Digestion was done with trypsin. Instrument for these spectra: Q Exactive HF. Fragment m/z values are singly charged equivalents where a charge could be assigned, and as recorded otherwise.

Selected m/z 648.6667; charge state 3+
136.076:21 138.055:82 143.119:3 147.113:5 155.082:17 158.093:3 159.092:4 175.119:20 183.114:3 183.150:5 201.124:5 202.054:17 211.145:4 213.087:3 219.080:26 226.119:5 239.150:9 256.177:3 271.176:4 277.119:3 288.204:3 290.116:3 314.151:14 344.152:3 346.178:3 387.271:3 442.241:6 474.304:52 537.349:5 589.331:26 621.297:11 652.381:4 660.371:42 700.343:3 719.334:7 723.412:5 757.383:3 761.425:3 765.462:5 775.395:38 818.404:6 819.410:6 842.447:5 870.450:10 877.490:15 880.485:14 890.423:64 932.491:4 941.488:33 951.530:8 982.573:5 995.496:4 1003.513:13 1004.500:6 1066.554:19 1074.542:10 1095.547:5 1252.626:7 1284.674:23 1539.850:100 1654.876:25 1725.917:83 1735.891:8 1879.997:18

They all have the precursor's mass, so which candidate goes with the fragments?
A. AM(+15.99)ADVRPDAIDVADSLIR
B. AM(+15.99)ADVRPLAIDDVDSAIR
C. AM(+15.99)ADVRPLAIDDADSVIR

The answer is AM(+15.99)ADVRPLAIDDADSVIR, option C. How many b and y ions match? 8 for A, 15 for B and 18 for C.

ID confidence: 0.99
Ion assignments: {"175.119": "y1", "288.204": "y2", "387.271": "y3", "474.304": "y4", "589.331": "y5", "660.371": "y6", "775.395": "y7", "890.423": "y8", "1003.513": "y9", "1074.542": "y10", "1284.674": "y12", "1539.850": "y14", "1654.876": "y15", "1725.917": "y16", "219.080": "b2", "290.116": "b3", "870.450": "b8", "941.488": "b9", "158.093": "y1-NH3", "271.176": "y2-NH3", "757.383": "y7-H2O", "761.425": "y14-H2O(2+)", "155.082": "b2-CH4SO", "226.119": "b3-CH4SO", "877.490": "b9-CH4SO", "183.150": "internal-PL-CO", "211.145": "internal-PL", "256.177": "internal-VR", "442.241": "internal-ADVR"}